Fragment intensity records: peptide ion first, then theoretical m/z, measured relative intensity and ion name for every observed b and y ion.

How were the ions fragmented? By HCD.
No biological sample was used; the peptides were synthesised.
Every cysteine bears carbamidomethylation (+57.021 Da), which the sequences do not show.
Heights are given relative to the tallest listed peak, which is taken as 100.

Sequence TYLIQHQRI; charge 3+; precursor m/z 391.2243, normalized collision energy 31
132.1019	4	y1
265.1183	9	b2
288.2030	9	y2
341.1932	10	y5²⁺
378.2024	1	b3
397.7352	25	y6²⁺
416.2616	29	y3
454.2773	16	y7²⁺
535.8089	4	y8²⁺
553.3205	65	y4
681.3791	100	y5
794.4631	34	y6
907.5472	4	y7

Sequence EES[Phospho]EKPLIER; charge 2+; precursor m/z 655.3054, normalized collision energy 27
175.1190	12	y1
259.0925	3	b2
304.1616	7	y2
378.2423	4	y6²⁺
417.2456	3	y3
442.7636	3	y7²⁺
526.2628	8	y8²⁺
530.3297	2	y4
627.3824	100	y5
755.4774	12	y6
884.5200	10	y7

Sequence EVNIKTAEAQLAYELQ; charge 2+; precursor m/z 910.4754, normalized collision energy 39
147.0764	100	y1
229.1183	17	b2
260.1605	58	y2
343.1612	49	b3
443.2375	1	b8²⁺
456.2453	16	b4
478.7560	6	b9²⁺
542.7853	10	b10²⁺
552.2664	1	y4
584.3402	4	b5
599.3273	6	b11²⁺
685.3879	8	b6
739.3985	2	y13²⁺
756.4250	6	b7
796.4199	2	y14²⁺
885.4677	8	b8
956.5048	12	b9
1084.5634	26	b10
1197.6473	2	b11
1268.6844	2	b12

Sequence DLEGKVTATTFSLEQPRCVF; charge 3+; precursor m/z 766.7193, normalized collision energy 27
166.0863	55	y1
229.1183	28	b2
265.1547	3	y2
339.6732	3	y5²⁺
358.1609	3	b3
524.7659	7	y8²⁺
581.2864	7	y4
625.8168	17	b12²⁺
642.3457	10	b6
678.3392	100	y5
743.3934	7	b7
806.3978	41	y6
814.4305	10	b8
915.4782	7	b9
935.4404	45	y7
937.4863	7	b17²⁺
1016.5259	14	b10
1017.5016	24	b18²⁺
1048.5244	14	y8
1067.0359	24	b19²⁺
1135.5564	17	y9
1163.5942	7	b11

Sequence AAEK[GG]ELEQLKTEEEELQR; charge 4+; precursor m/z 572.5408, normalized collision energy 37
143.0815	54	b2
175.1190	60	y1
208.6344	10	y3²⁺
272.1241	7	b3
303.1775	67	y2
416.2616	100	y3
514.2620	8	b4
545.3042	89	y4
581.2910	31	y9²⁺
637.8329	10	y10²⁺
643.3046	29	b5
674.3468	53	y5
756.3887	13	b6
803.3893	37	y6
885.4312	12	b7
932.4319	43	y7
1033.4796	100	y8
1126.5739	9	b9
1161.5746	36	y9
1274.6587	8	y10